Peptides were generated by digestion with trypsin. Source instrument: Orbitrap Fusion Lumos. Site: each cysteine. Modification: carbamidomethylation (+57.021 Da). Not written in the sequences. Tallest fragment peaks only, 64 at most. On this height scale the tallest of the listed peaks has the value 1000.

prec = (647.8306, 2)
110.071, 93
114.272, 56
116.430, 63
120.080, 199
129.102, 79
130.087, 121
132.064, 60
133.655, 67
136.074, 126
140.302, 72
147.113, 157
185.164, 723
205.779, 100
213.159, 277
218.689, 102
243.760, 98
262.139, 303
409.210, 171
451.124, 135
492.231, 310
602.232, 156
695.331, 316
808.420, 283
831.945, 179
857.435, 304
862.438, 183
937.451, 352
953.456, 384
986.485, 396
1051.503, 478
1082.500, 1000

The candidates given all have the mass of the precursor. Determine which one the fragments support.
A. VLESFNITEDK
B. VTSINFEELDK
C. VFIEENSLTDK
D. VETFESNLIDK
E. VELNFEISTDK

A. The number of matched b and y ions is 6 for A, 2 for B, 2 for C, 2 for D and 3 for E.

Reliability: almost certain
Peak assignments:
y1	147.113
y2	262.139
y4	492.231
y8	953.456
y9	1082.500
b2	213.159
y1-H2O	129.102
y1-NH3	130.087
a2	185.164
Imm-F	120.080